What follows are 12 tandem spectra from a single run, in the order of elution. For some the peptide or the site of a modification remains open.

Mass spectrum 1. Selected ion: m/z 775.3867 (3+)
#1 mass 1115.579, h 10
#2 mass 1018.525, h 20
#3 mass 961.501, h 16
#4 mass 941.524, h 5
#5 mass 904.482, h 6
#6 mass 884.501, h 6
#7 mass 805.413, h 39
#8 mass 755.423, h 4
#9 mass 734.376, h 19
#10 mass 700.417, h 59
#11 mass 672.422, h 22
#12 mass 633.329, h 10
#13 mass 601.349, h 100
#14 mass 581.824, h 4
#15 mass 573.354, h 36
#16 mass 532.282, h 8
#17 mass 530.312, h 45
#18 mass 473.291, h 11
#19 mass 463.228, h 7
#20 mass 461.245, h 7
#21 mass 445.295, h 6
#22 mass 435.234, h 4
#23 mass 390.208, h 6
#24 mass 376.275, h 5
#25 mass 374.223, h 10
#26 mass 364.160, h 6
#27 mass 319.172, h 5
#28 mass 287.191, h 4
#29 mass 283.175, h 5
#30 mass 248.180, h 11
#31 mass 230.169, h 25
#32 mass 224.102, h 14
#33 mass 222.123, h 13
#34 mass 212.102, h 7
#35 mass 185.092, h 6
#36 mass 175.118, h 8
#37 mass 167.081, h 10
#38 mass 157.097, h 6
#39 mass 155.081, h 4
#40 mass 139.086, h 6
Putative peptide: (tmt)-GSVGAVPSGTS(ph)PGGVATTAAAGSR (85%); or (tmt)-GSVGAVPSGT(ph)SPGGVATTAAAGSR (15%)
PTMs: a TMT 6/10/11-plex tag on the N-terminus and phosphorylation on S11 | Organism: Homo sapiens | Order not fixed by the main ion series: P7-S8, T10-S11, G22-S23
Peak annotations for the leading candidate:
  601.349 b5
  700.417 b6
  530.312 b4
  805.413 y9
  573.354 a5
  230.169 whole tag
  672.422 a6
  1018.525 y12
  734.376 y8
  961.501 y11
  222.123 y5-18^2
  473.291 b3
  633.329 y7
  374.223 b2
  167.081 int(PS-18)
  1115.579 y13
  175.118 y1
  532.282 y6
  212.102 int(PGG)
  461.245 y5
  904.482 y10
  390.208 y4
  445.295 a3
  157.097 int(VG)
  884.501 b8
  185.092 int(PS)
  319.172 y3
  941.524 b9
  287.191 b1
  155.081 int(PG)

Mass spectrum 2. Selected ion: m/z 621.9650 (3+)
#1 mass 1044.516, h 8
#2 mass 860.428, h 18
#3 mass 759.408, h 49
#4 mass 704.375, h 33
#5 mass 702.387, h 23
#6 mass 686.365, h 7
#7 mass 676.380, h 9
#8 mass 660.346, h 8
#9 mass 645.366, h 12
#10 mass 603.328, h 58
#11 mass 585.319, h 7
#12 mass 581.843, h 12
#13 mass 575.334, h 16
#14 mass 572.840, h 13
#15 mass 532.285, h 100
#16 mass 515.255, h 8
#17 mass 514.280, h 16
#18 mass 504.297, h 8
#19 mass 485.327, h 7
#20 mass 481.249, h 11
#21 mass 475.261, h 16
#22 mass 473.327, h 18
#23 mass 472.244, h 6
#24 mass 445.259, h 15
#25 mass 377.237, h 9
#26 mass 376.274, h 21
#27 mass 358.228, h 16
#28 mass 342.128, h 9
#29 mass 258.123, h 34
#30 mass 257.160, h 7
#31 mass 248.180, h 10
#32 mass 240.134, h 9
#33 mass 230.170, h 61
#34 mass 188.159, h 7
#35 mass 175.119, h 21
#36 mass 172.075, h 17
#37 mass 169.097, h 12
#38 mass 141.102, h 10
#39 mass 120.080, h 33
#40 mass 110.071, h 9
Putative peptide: (tmt)-QSSATS(ph)SFGGLGGGSVR (55%); or (tmt)-QSSATSS(ph)FGGLGGGSVR (40%)
Organism: Homo sapiens
Peak annotations for the leading candidate:
  230.170 whole tag
  603.328 b4
  759.408 y9
  120.080 F immonium
  704.375 b5
  702.387 y8
  175.119 y1
  860.428 b7-98
  358.228 b1
  475.261 y5
  514.280 b3-18
  575.334 a4
  445.259 b2
  645.366 y7
  676.380 a5
  504.297 a3
  515.255 y6-17
  686.365 b5-18
  257.160 y2-17
  585.319 b4-18

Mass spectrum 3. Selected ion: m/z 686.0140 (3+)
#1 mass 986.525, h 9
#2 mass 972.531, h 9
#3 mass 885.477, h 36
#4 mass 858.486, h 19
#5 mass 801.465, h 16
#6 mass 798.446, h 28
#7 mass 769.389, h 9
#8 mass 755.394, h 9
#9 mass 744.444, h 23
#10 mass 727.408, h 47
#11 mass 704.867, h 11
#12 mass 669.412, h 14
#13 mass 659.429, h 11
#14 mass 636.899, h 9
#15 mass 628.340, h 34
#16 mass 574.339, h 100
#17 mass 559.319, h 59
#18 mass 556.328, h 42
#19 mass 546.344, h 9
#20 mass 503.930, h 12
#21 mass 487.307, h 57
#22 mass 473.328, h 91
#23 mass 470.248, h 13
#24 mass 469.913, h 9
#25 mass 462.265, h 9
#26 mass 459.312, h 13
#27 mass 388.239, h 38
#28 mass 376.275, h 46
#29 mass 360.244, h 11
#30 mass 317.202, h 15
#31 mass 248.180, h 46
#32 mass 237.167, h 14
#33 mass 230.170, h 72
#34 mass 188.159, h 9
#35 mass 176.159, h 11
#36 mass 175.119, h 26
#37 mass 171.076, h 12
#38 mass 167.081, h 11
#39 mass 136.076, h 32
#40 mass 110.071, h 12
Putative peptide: (tmt)-SAVSIGGGNTSAVS(ph)PSSIR (99%)
PTMs: a TMT 6/10/11-plex tag on the N-terminus and phosphorylation on S14 | Organism: Homo sapiens | Order not fixed by the main ion series: I5-G6, T10-S14, S16-I18
Peak annotations:
  574.339 b4
  230.170 whole tag
  559.319 y5
  487.307 b3
  727.408 y7-98
  556.328 b4-18
  388.239 b2
  885.477 y9-98
  628.340 y6-98
  798.446 y8-98
  175.119 y1
  744.444 b6
  858.486 b8
  801.465 b7
  317.202 b1
  669.412 b5-18
  459.312 a3
  360.244 a2
  972.531 b9
  986.525 y10-98
  546.344 a4
  462.265 y4

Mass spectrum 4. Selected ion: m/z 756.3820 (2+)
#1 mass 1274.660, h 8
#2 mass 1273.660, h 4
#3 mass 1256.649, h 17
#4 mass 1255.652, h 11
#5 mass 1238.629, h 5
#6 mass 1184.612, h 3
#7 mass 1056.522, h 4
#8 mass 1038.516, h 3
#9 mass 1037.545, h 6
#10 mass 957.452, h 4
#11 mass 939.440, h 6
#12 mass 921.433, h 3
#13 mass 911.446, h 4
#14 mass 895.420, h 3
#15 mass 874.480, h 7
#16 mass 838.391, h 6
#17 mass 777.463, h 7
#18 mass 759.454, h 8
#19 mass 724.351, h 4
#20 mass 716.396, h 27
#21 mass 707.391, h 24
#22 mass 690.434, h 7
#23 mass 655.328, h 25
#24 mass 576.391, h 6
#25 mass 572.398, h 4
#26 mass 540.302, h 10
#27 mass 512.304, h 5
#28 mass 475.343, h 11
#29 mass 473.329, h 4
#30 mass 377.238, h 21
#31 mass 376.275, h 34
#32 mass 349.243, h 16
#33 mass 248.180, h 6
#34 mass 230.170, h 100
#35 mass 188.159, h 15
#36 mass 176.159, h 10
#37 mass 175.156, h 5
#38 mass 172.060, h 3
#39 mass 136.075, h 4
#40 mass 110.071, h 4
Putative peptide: (tmt)-FYDS(ph)NTVK(tmt) (99%)
PTMs: a TMT 6/10/11-plex tag on the N-terminus, phosphorylation on S4 and a TMT 6/10/11-plex tag on K8 | Organism: Homo sapiens | Order not fixed by the main ion series: none
Peak annotations:
  230.170 whole tag
  376.275 y1
  655.328 b3
  707.391 prec-98^2
  377.238 b1
  349.243 a1
  475.343 y2
  540.302 b2
  759.454 y5-98
  690.434 y4
  874.480 y6-98
  939.440 b6-98
  838.391 b5-98
  1037.545 y7-98
  576.391 y3
  512.304 a2
  724.351 b4-98
  136.075 Y immonium
  1038.516 b7-98

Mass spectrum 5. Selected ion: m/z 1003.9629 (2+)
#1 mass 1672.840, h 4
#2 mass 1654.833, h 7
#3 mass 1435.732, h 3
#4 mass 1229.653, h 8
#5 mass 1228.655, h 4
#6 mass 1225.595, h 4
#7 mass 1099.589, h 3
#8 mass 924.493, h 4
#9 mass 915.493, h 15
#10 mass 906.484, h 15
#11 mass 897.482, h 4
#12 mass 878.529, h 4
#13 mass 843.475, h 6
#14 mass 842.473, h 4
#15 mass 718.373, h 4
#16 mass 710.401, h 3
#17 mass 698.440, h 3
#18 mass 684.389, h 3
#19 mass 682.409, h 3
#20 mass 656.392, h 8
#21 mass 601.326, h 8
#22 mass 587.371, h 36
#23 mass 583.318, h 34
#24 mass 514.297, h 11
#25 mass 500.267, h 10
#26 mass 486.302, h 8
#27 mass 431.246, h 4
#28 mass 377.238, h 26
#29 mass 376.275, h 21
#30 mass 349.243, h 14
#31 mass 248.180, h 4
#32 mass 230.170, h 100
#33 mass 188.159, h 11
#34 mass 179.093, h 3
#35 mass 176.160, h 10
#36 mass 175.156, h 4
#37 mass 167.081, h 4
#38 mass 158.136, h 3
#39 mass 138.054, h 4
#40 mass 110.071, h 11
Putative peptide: (tmt)-FHS(ph)PSTTWS(ph)PNK(tmt) (85%); or (tmt)-FHSPS(ph)TTWS(ph)PNK(tmt) (5%)
PTMs: a TMT 6/10/11-plex tag on the N-terminus, phosphorylation on S3, phosphorylation on S9 and a TMT 6/10/11-plex tag on K12 | Organism: Homo sapiens | Order not fixed by the main ion series: S3-S9, P10-N11
Peak annotations for the leading candidate:
  230.170 whole tag
  587.371 y3
  583.318 b3-98
  377.238 b1
  376.275 y1
  349.243 a1
  514.297 b2
  110.071 H immonium
  486.302 a2
  656.392 y4-98
  1228.655 y9-98
  842.473 y5-98

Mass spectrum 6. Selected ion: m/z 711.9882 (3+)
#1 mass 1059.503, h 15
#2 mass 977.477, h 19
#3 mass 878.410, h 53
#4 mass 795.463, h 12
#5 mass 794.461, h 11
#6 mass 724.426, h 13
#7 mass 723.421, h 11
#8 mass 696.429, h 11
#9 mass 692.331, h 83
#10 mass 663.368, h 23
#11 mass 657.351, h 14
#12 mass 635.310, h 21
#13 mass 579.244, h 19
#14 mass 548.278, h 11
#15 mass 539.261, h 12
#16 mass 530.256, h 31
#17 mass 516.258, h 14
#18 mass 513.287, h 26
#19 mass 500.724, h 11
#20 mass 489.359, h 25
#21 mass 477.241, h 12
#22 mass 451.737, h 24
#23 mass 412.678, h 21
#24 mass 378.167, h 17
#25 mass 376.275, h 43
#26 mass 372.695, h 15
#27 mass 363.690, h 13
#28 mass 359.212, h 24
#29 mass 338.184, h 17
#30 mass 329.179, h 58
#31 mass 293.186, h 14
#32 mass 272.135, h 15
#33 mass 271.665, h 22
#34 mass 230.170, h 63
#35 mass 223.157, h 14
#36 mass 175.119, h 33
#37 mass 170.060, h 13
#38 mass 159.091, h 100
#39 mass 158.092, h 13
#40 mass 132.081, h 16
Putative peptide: (tmt)-RSS(ph)DSWEVWGSASTNR (60%); or (tmt)-RS(ph)SDSWEVWGSASTNR (35%)
Organism: Homo sapiens
Peak annotations for the leading candidate:
  159.091 W immonium
  692.331 y7
  230.170 whole tag
  329.179 b4-98^2
  878.410 y8
  175.119 y1
  530.256 b7-98^2
  271.665 b3-98^2
  635.310 y6
  412.678 b5-18^2
  579.244 b7^2
  977.477 y9
  378.167 b4^2
  372.695 b5-98^2
  1059.503 b7-98
  272.135 y2-17
  657.351 b4-98
  158.092 y1-17
  477.241 y4
  548.278 y5

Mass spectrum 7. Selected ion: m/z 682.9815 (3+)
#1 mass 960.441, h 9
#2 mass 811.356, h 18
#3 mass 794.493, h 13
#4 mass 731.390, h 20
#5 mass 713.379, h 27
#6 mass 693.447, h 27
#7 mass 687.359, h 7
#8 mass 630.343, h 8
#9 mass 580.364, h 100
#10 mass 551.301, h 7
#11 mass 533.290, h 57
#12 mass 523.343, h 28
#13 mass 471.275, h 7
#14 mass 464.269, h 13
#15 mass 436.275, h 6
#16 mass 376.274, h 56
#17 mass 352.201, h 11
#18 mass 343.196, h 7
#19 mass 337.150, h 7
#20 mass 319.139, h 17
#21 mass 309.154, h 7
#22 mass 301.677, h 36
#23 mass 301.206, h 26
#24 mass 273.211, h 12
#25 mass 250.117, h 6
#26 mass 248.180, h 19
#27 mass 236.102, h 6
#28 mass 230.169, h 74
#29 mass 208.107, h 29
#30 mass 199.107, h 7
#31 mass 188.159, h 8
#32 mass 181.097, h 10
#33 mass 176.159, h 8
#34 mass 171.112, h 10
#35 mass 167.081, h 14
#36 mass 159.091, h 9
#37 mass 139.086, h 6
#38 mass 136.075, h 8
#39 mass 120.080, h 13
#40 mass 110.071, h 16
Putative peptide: (tmt)-AYS(ph)PTC(cam)S(ph)PTLGFK(tmt) (80%); or (tmt)-AYSPT(ph)C(cam)S(ph)PTLGFK(tmt) (5%)
Organism: Homo sapiens
Peak annotations for the leading candidate:
  580.364 y3
  230.169 whole tag
  533.290 b3-98
  376.274 y1
  523.343 y2
  693.447 y4
  301.206 b1
  731.390 b5-98
  811.356 b5-18
  464.269 b2
  120.080 F immonium
  794.493 y5
  273.211 a1
  171.112 int(LG)
  181.097 int(PT-18)
  136.075 Y immonium
  630.343 b4-98
  199.107 int(PT)
  436.275 a2

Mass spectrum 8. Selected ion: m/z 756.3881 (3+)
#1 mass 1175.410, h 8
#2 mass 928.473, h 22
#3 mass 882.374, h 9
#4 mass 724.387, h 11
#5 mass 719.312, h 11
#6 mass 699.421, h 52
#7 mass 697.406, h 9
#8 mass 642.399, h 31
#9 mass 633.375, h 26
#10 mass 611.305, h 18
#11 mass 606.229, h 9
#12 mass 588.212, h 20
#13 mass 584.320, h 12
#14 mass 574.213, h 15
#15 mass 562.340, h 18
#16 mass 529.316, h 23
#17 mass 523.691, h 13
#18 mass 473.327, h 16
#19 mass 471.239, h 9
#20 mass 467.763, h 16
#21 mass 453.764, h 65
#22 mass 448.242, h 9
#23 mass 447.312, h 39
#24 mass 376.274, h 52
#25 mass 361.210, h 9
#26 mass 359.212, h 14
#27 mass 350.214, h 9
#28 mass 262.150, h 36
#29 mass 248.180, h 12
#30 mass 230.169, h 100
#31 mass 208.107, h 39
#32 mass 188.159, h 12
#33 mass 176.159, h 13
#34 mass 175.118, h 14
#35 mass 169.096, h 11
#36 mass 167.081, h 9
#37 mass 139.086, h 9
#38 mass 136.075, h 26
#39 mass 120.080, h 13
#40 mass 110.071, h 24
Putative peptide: (tmt)-ELGLGC(cam)S(ph)PPAETLADAK(tmt) (90%); or (tmt)-ELGLGC(cam)SPPAET(ph)LADAK(tmt) (10%)
PTMs: a TMT 6/10/11-plex tag on the N-terminus, carbamidomethylation on C6, phosphorylation on S7 and a TMT 6/10/11-plex tag on K17 | Organism: Homo sapiens | Order not fixed by the main ion series: L2-G3, C6-L13
Peak annotations for the leading candidate:
  230.169 whole tag
  376.274 y1
  699.421 b5
  447.312 y2
  642.399 b4
  633.375 y4
  529.316 b3
  928.473 b7-98
  562.340 y3
  359.212 b1

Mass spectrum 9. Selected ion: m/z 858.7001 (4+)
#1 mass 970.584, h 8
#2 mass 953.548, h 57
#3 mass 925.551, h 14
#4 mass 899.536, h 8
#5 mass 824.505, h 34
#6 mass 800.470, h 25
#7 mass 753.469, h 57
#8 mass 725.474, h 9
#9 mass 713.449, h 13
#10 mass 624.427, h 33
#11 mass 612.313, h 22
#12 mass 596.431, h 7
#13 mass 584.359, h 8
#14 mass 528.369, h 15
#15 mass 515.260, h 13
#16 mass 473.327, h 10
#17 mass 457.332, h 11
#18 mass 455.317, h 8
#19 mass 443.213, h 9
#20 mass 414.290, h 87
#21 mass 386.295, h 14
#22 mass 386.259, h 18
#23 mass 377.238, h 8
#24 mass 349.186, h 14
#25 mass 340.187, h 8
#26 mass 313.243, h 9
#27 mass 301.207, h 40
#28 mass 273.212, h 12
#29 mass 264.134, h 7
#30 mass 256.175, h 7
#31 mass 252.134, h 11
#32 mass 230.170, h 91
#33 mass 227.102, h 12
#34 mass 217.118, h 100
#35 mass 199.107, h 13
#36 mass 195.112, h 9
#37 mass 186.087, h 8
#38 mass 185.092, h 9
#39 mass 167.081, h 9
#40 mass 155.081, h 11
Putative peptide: (tmt)-ALPLEAEPPPGPPS(ph)PSVTTEGQAVK(tmt)PEPT (50%); or (tmt)-ALPLEAEPPPGPPSPS(ph)VTTEGQAVK(tmt)PEPT (15%); or (tmt)-ALPLEAEPPPGPPSPSVT(ph)TEGQAVK(tmt)PEPT (10%); or (tmt)-ALPLEAEPPPGPPSPSVTT(ph)EGQAVK(tmt)PEPT (10%)
Organism: Homo sapiens
Peak annotations for the leading candidate:
  217.118 y2
  230.170 whole tag
  414.290 b2
  753.469 b5
  953.548 b7
  301.207 b1
  824.505 b6
  624.427 b4
  800.470 y5
  528.369 int(AVK(tmt))
  386.295 a2
  925.551 a7
  349.186 int(PPPG)
  199.107 y2-18
  273.212 a1
  227.102 int(EP)
  252.134 int(PPG)
  155.081 int(PG)
  457.332 int(VK(tmt))
  185.092 int(PS)
  725.474 a5
  167.081 int(PS-18)
  443.213 y4
  195.112 int(PP)
  584.359 int(K(tmt)PE)
  899.536 y6
  340.187 int(PLE)
  455.317 int(K(tmt)P)
  186.087 int(GQ)
  596.431 a4

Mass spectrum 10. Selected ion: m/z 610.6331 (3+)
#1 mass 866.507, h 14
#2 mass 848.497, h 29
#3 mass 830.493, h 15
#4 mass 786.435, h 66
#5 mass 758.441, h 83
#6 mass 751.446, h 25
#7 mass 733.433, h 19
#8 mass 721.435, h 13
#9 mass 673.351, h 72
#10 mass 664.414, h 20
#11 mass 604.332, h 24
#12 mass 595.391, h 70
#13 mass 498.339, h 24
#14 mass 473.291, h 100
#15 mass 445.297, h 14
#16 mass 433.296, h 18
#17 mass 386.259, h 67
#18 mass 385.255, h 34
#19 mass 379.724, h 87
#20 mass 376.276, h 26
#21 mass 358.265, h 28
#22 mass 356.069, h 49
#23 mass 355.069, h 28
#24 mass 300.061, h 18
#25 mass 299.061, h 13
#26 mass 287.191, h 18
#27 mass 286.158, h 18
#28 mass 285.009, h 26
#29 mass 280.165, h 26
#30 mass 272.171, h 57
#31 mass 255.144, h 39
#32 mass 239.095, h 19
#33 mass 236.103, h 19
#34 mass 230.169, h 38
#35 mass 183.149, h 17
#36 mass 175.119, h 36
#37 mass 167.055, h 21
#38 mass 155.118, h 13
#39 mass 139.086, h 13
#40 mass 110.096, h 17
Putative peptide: (tmt)-GVSMS(ph)LPSS(ph)PLLPR (95%); or (tmt)-GVSMS(ph)LPS(ph)SPLLPR (5%)
PTMs: a TMT 6/10/11-plex tag on the N-terminus, phosphorylation on S5 and phosphorylation on S9 | Organism: Homo sapiens | Order not fixed by the main ion series: S5-S9
Peak annotations for the leading candidate:
  473.291 b3
  673.351 b5-98
  595.391 y5
  386.259 b2
  786.435 b6-98
  272.171 y2
  255.144 y2-17
  230.169 whole tag
  175.119 y1
  385.255 y3
  848.497 y8-98
  358.265 a2
  751.446 y7-98
  498.339 y4
  604.332 b4
  664.414 y6-98
  287.191 b1
  445.297 a3

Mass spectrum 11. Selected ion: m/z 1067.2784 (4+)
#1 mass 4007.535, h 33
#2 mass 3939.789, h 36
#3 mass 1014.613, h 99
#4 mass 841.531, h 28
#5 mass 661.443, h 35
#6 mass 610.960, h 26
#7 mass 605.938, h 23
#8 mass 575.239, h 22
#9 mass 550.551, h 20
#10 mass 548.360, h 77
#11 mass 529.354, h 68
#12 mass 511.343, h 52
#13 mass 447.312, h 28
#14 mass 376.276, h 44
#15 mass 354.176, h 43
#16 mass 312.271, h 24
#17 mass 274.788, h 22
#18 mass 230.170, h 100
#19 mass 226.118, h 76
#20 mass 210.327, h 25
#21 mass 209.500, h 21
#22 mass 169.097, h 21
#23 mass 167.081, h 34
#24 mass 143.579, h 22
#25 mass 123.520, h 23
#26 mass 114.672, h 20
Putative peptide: unassigned

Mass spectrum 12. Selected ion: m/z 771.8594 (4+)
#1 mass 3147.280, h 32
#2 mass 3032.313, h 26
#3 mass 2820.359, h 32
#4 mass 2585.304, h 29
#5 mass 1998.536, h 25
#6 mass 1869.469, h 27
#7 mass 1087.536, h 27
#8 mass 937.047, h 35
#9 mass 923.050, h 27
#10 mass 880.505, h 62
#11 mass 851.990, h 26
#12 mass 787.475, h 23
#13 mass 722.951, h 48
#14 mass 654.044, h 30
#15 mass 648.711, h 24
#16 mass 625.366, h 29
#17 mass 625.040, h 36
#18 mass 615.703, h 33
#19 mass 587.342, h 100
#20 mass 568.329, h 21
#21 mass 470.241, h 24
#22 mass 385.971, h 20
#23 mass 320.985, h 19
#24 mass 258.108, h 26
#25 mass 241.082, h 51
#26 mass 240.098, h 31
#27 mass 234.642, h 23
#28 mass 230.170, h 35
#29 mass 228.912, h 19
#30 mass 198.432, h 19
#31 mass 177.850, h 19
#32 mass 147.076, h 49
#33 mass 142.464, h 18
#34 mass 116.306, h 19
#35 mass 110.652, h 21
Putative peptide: (tmt)-K(tmt)LEK(tmt)EEEEGISQES(ph)S(ph)EEEQ (45%); or (tmt)-K(tmt)LEK(tmt)EEEEGIS(ph)QESS(ph)EEEQ (20%); or (tmt)-K(tmt)LEK(tmt)EEEEGIS(ph)QES(ph)SEEEQ (20%)
Organism: Homo sapiens
Peak annotations for the leading candidate:
  587.342 b9^3
  880.505 b9^2
  147.076 y1
  722.951 b6^2
  625.040 b10^3
  230.170 whole tag
  937.047 b10^2
  654.044 b11^3
  258.108 y2-18
  851.990 b8^2
  787.475 b7^2
  568.329 b8^3

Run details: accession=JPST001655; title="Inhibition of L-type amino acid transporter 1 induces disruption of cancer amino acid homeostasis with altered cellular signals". This sample is of Homo sapiens origin. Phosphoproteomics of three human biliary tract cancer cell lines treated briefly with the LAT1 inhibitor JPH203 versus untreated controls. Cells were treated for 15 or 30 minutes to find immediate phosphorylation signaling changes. Experimental condition: material: biliary tract cancer cells; strain: KKU-213; time: 30 min; extract: Fe(III)-IMAC phosphopeptide enrichment. The protein sample was treated with trypsin for digestion. The instrument was Q Exactive.